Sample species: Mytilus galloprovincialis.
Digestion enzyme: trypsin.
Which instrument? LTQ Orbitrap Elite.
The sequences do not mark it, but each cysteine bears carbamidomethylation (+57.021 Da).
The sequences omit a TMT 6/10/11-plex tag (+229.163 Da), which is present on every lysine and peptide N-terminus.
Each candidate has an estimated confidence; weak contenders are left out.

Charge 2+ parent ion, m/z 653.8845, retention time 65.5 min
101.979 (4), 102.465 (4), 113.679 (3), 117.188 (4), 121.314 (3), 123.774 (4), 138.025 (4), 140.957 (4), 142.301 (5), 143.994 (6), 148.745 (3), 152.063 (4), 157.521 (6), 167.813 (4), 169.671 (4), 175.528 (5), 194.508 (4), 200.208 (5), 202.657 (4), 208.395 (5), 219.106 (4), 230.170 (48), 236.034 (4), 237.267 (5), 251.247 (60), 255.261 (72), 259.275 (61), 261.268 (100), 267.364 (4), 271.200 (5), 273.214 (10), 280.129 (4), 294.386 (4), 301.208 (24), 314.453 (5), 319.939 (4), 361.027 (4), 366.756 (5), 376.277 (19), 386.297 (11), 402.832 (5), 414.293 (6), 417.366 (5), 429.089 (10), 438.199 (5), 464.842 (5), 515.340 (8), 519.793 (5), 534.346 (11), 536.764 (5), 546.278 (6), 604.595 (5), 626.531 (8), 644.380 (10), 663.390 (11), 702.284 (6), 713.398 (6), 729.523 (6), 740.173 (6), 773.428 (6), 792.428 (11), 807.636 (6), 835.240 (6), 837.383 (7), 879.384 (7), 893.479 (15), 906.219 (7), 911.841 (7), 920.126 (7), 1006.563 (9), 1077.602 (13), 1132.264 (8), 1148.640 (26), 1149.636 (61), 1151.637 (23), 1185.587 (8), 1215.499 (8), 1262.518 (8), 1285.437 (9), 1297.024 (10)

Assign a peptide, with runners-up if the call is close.
AITEEGTK
Estimated confidence: firm, 99%

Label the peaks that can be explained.
230.170 = whole tag | 273.214 = a1 | 301.208 = b1 | 376.277 = y1 | 386.297 = a2 | 414.293 = b2 | 515.340 = b3 | 534.346 = y3 | 644.380 = b4 | 663.390 = y4 | 773.428 = b5 | 792.428 = y5 | 893.479 = y6 | 1006.563 = y7

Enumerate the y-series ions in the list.
y1, y3, y4, y5, y6 and y7.

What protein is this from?
B box-type domain-containing protein (MGAL_10B069664, A0A8B6E723), residues 147 to 154; number of other genes with the same peptide: 2.

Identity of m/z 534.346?
The ion y3 gives the peak at m/z 534.346; it corresponds to the last 3 residues (GTK), charge 1+.